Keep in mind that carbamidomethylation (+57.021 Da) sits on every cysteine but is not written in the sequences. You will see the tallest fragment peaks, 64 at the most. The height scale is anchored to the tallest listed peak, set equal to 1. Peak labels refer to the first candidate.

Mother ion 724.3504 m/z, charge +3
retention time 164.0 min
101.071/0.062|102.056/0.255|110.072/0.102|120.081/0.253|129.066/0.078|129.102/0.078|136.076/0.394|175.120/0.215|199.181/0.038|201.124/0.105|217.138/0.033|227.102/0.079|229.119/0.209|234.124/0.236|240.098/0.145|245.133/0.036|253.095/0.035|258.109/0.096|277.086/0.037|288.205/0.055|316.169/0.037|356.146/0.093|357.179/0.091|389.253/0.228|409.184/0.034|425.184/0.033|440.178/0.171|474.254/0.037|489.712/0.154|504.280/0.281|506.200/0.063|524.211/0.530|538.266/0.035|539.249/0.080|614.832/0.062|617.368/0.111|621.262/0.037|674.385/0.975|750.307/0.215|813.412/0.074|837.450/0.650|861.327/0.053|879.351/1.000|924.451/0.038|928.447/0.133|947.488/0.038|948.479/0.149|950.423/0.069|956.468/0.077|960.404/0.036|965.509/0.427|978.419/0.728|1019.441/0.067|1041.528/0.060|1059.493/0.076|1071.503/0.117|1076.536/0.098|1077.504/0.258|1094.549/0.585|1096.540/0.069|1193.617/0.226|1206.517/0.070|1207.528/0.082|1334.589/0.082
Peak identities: 879.351 -> b8, 674.385 -> y6, 978.419 -> b9, 837.450 -> y7, 1094.549 -> y9, 524.211 -> b5, 965.509 -> y8, 136.076 -> immonium Y, 504.280 -> y4, 102.056 -> immonium E, 389.253 -> y3, 1193.617 -> y10, 175.120 -> y1, 750.307 -> b7, 229.119 -> EV internal, 440.178 -> b8(2+), 489.712 -> b9(2+), 948.479 -> y8-NH3, 240.098 -> EQ-H2O internal, 617.368 -> y5, 201.124 -> EV-CO internal, 110.072 -> immonium H, 1076.536 -> y9-H2O, 258.109 -> EQ internal, 356.146 -> PEE internal, 357.179 -> VEQ internal, 1334.589 -> b12, 1207.528 -> b11 M+1, 539.249 -> b10(2+), 227.102 -> PE internal, 1206.517 -> b11, 950.423 -> a9, 506.200 -> b5-H2O, 101.071 -> immonium Q, 288.205 -> y2, 947.488 -> y8-H2O, 621.262 -> b6, 474.254 -> y8-H2O(2+), 960.404 -> b9-H2O, 253.095 -> b2, 409.184 -> b4
Match: HN[Deamidated]GVDPEEVVEQYGIDTIR - very strong
Chemical formula: C93H143N25O35
Calculated monoisotopic mass: 2170.0178 Da
Bond coverage: 16 of 18
Organism: Homo sapiens
Order taken from the database: H1-N2, G3-V4

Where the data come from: organism=Homo sapiens. Experimental condition: material: cell line. Proteins were subjected to digestion with trypsin. The fragmentation method was HCD.